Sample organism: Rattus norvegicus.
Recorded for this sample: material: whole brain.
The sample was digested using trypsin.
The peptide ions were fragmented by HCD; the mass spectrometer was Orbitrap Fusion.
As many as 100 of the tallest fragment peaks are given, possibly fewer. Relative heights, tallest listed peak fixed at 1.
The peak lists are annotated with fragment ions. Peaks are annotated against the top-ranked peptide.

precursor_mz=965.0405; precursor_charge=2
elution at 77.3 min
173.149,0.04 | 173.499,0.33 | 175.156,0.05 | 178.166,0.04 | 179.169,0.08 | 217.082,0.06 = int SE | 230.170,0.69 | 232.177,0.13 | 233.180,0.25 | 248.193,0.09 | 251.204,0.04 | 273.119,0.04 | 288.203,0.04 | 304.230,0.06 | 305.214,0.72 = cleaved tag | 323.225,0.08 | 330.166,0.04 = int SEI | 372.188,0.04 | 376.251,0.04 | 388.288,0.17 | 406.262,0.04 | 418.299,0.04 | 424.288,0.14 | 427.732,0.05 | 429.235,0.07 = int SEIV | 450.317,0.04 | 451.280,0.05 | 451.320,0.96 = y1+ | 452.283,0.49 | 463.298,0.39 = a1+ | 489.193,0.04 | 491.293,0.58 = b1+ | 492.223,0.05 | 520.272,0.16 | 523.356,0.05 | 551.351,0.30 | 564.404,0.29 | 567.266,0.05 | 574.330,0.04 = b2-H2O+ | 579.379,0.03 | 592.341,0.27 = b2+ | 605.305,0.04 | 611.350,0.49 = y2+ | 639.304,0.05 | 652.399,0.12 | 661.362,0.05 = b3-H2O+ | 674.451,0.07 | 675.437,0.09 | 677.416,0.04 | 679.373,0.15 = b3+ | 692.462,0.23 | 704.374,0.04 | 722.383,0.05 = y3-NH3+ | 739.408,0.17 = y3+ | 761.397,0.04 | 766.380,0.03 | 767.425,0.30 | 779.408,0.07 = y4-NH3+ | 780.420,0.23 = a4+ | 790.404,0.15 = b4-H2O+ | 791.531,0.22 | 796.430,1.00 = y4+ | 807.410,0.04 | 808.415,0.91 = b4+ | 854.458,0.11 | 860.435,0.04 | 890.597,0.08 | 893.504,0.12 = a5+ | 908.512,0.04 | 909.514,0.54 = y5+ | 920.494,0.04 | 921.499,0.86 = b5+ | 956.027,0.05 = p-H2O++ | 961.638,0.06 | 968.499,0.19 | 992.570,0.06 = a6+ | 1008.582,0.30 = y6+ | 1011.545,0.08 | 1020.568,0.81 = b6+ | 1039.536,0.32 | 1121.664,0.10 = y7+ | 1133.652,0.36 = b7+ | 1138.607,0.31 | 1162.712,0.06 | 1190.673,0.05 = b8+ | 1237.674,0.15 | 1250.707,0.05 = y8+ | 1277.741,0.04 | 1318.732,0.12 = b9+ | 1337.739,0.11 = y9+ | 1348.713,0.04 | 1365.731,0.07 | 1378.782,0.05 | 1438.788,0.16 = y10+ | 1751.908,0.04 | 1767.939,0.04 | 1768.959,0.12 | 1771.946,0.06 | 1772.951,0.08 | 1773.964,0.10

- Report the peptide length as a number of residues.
  Residue count: 11.

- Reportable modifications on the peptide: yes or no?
  Yes, report a TMTpro tag on the N-terminus, carbamidomethylation on C10 and a TMTpro tag on K11.

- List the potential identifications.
  [+304.2071]-WTSEIVIGQC[+57.0215]K[+304.2071]
Confidence: firm
Looks chimeric with: [+304.2071]-FVTDSNAVVQLK[+304.2071] (2+, m/z 965.07): 551.351 b2+; 564.404 y2+; 652.399 b3+; 692.462 y3+; 767.425 b4+; 791.531 y4+; 854.458 b5+; 890.597 y5+; 961.638 y6+; 968.499 b6+; 1039.536 b7+; 1138.607 b8+; 1162.712 y8+; 1237.674 b9+; 1277.741 y9+; 1365.731 b10+; 1378.782 y10+